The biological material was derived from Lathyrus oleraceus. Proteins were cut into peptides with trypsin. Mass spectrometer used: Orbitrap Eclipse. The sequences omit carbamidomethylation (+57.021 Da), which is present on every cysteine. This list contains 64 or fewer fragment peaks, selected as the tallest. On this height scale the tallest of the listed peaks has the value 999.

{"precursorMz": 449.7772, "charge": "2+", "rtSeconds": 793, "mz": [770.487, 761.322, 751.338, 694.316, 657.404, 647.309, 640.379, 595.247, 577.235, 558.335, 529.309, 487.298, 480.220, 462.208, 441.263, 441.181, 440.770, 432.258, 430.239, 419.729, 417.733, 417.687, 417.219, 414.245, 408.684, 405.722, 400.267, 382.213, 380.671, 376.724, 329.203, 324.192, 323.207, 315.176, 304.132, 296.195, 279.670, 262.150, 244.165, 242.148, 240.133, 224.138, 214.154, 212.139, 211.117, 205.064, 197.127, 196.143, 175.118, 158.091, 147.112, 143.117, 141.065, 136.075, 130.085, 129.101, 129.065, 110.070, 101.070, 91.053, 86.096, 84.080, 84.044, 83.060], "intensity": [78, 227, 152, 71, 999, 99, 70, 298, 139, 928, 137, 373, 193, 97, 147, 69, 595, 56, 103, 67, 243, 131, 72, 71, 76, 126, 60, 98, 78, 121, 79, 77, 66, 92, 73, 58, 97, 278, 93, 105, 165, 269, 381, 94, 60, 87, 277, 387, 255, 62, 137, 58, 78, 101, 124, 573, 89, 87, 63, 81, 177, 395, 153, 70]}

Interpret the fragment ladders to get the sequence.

The precursor at m/z 449.7772, charge 2+, has a neutral mass of 897.540 Da.

y ladder (C-terminus first), start = water + proton (19.018):
y1 147.112: +128.094 = K
y2 244.165: +97.053 = P
y3 400.267: +156.102 = R
y4 487.298: +87.031 = S
y5 558.335: +71.037 = A
y6 657.404: +99.069 = V
y7 770.487: +113.083 = L/I
Last y -> MH+ (whole peptide): 128.06 = Q

The matched sequence, QLVASRPK, has a theoretical mass of 897.540 Da. Caveat: nothing in these steps tells L from I.

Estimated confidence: 99%
Matched peaks: 84.044 -> imm(Q-NH3), 84.080 -> imm(K-NH3), 86.096 -> imm(L/I), 101.070 -> a1, 129.101 -> y1-H2O, 130.085 -> y1-NH3, 147.112 -> y1, 214.154 -> a2, 224.138 -> b2-H2O, 242.148 -> b2, 244.165 -> y2, 279.670 -> y5^2, 315.176 -> ASR internal, 323.207 -> b3-H2O, 324.192 -> b3-NH3, 329.203 -> y6^2, 376.724 -> b7^2, 400.267 -> y3, 414.245 -> VASR internal, 440.770 -> precursor-H2O^2, 441.263 -> precursor-NH3^2, 487.298 -> y4, 558.335 -> y5, 640.379 -> y6-NH3, 657.404 -> y6, 770.487 -> y7